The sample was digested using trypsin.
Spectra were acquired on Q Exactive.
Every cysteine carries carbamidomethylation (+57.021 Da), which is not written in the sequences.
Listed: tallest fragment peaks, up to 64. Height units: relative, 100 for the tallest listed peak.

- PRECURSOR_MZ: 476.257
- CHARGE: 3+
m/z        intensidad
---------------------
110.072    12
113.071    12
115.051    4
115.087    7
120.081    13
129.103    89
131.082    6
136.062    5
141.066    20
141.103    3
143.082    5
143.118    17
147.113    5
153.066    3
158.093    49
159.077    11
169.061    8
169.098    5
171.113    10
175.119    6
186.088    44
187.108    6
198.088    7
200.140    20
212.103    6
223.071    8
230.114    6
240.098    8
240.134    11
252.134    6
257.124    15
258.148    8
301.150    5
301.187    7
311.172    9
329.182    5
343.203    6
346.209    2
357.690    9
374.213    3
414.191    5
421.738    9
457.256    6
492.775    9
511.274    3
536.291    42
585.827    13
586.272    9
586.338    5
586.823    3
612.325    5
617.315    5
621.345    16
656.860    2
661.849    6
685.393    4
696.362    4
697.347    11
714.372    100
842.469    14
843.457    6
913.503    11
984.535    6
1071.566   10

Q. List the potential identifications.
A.
1. NAAVSAAKPCRGPK - almost certain, 99%

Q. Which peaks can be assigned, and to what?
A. internal AA-CO at 115.087 | y_1-H2O at 129.103 | internal SA-CO at 131.082 | internal SA-H2O at 141.066 | internal AA at 143.082 | internal AV-CO at 143.118 | y_1 at 147.113 | a_2 at 158.093 | internal SA at 159.077 | b_2-NH3 at 169.061 | internal VS-H2O at 169.098 | internal AV at 171.113 | b_2 at 186.088 | internal VS at 187.108 | internal AK at 200.140 | internal SAA-H2O at 212.103 | internal SAA at 230.114 | b_3-NH3 at 240.098 | b_3 at 257.124 | y_3 at 301.187 | internal AAVS at 329.182 | y_6²⁺ at 357.690 | internal PCR at 414.191 | y_7²⁺ at 421.738 | y_8²⁺ at 457.256 | y_9²⁺ at 492.775 | y_10²⁺ at 536.291 | y_11²⁺ at 585.827 | y_5 at 617.315 | y_12²⁺ at 621.345 | y_13²⁺ at 656.860 | b_8-NH3 at 696.362 | y_6-NH3 at 697.347 | y_6 at 714.372 | y_7 at 842.469 | y_8 at 913.503 | y_9 at 984.535 | y_10 at 1071.566

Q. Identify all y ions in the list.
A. y1, y3, y5, y6, y7, y8, y9, y10, y11, y12 and y13.